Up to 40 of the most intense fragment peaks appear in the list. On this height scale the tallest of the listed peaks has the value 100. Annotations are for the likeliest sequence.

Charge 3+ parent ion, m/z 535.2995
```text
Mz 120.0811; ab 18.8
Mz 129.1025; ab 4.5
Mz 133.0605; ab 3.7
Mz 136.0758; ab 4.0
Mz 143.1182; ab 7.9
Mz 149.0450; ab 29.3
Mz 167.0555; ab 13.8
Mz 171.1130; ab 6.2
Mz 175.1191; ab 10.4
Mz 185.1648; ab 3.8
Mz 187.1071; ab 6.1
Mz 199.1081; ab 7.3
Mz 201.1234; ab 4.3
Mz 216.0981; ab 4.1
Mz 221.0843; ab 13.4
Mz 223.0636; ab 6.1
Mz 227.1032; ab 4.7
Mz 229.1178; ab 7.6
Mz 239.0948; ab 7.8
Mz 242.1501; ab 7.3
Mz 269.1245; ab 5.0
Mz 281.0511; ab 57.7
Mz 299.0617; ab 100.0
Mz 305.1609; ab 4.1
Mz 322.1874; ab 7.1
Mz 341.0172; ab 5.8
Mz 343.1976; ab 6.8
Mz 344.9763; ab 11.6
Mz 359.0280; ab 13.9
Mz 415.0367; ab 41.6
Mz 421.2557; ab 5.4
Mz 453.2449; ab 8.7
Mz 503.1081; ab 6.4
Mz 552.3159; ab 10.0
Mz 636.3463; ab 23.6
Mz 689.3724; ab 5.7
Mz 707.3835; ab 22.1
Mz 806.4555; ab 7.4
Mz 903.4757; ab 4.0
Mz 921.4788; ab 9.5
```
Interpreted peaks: y5 at 636.35, y6 at 707.38, imm F at 120.08, y1 at 175.12, b7-H2O at 552.32, y8 at 921.48, b6-H2O at 453.24, y7 at 806.46, internal GLA at 242.15, y2 at 322.19, internal ATGL at 343.20, y6-H2O at 689.37, y3 at 421.26, b4-H2O at 269.12, y2-NH3 at 305.16, y8-H2O at 903.48
Suggested sequence: GATGLAVIDVATNVFR
Assignment confidence: highly likely
Alternatives: -
Mods: none; Precursor mass error: +2.3 ppm; Bonds covered: 7 of 15; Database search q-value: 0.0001; Order taken from the database: G1-I8, T12-N13

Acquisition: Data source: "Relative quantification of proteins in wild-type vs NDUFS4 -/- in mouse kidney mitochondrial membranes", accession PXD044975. Sample origin: Mus musculus. The sample: material: kidney mitochondrial membranes; genotype: Ndufs4 knockout (-/-); health: Leigh syndrome model; time: age 4-5 weeks. Cleaved with trypsin. Fragment spectra were generated by HCD and measured on Q Exactive HF.